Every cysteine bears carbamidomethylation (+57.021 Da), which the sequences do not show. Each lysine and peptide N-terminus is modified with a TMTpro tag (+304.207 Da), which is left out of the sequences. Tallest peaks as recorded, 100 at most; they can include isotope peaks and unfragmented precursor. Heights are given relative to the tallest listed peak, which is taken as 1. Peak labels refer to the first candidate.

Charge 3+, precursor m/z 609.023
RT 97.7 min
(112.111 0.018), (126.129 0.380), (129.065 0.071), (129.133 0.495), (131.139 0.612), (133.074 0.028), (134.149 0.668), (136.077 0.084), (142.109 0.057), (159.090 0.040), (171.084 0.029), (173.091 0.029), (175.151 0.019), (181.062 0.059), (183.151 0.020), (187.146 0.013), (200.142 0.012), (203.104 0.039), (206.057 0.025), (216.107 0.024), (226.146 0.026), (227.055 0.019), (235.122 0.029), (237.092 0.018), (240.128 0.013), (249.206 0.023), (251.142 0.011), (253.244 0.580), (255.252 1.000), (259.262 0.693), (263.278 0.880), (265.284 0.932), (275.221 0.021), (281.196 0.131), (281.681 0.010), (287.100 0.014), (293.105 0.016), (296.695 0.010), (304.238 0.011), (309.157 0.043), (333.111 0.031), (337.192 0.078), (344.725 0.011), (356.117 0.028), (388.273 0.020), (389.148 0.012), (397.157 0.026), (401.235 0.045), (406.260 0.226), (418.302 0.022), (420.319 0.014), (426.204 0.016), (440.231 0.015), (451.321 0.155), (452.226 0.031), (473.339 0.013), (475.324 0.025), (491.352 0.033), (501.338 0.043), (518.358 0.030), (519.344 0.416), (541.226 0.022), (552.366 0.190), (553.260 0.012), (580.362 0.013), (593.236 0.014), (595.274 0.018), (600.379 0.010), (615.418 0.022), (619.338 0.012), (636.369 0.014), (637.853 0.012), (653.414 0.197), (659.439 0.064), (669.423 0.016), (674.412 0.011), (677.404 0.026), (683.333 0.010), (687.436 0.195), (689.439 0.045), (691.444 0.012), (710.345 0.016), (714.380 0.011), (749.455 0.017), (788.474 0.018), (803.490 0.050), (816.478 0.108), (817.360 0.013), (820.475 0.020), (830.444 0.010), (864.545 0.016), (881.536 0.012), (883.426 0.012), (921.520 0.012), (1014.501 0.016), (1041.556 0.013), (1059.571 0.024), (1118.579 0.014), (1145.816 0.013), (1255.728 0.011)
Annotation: 451.321: y1 +K | 552.366: y2 +T | 653.414: y3 +T | 881.536: y5 +DL | 406.260: b1 +T | 519.344: b2 +L | 687.436: b4 +PA | 816.478: b5 +E | 1059.571: b7 +QD | 501.338: b2-H2O | 669.423: b4-H2O | 1041.556: b7-H2O | 491.352: a2 | 659.439: a4 | 541.226: int PAEQD | 126.129: reporter ion | 129.133: reporter ion | 131.139: reporter ion | 134.149: reporter ion
Proposed peptide: TLPAEQDLTTK (0.99)
Modified residues: only the fixed ones | Molecular formula: C68[13C]14H139N15[15N]4O26 | Explained intensity: 39% | Bonds covered: 9 of 10 | Protein's organism: Cricetulus griseus | Measured neutral mass: 1824.047 Da | Specificity: one end was not made by the enzyme | Residues whose order the peaks leave open: P3-A4

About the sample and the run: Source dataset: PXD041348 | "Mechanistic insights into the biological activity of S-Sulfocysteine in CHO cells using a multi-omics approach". Organism(s): Cricetulus griseus. Sample details: run type: fraction series; strain: CHO-K1 GS; material: cells; extract: tryptic peptides, high pH reversed-phase fraction; fraction: fraction 2. The proteins were cleaved with trypsin. Instrument: timsTOF Pro.